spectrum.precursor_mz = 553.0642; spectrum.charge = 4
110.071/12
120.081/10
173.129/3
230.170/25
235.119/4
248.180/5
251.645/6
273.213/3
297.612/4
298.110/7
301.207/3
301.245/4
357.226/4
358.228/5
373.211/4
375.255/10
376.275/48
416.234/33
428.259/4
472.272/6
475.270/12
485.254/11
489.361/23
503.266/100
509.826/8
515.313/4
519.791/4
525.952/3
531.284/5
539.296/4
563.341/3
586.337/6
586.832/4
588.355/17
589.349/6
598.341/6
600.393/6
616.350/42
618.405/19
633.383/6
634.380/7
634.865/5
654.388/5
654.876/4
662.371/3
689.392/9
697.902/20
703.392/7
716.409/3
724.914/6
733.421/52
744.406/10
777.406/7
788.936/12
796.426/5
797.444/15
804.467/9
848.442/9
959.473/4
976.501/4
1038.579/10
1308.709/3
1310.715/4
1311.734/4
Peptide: (+229.16)-ADSLQASLRPHADELK(+229.16), probability 99%
Chemical formula: C90[13C]8H163N25[15N]2O30
Precursor error: +0.4 ppm
Share of listed intensity explained: 79%
Cleavages seen: 14 of 15
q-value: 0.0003
From protein: Apolipoprotein A-IV (APOA4, P06727)
Protein positions: 172-187
Neutral mass: 2208.228 Da
Peak annotations: 376.28 y(1) | 489.36 y(2) | 618.41 y(3) | 733.42 y(4) | 804.47 y(5) | 1038.58 y(7) | 519.79 y(7)^2 | 654.39 y(9)^2 | 697.90 y(10)^2 | 797.44 y(12)^2 | 301.21 b(1) | 416.23 b(2) | 503.27 b(3) | 616.35 b(4) | 744.41 b(5) | 586.34 b(9)^2 | 634.87 b(10)^2 | 703.39 b(11)^2 | 796.43 b(13)^2 | 531.28 b(13)^3 | 600.39 y(3)-H2O | 716.41 y(4)-NH3 | 689.39 y(10)-NH3^2 | 724.91 y(11)-NH3^2 | 788.94 y(12)-NH3^2 | 485.25 b(3)-H2O | 598.34 b(4)-H2O | 273.21 a(1) | 475.27 a(3) | 588.36 a(4) | 235.12 internal PH | 357.23 internal SLR | 428.26 internal ASLR | 110.07 imm H | 230.17 whole tag

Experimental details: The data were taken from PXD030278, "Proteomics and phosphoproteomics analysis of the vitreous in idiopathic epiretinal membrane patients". organism=Homo sapiens. Sample conditions: material: vitreous humor. Proteolysis was carried out with trypsin. Setup: Orbitrap Exploris 480, HCD.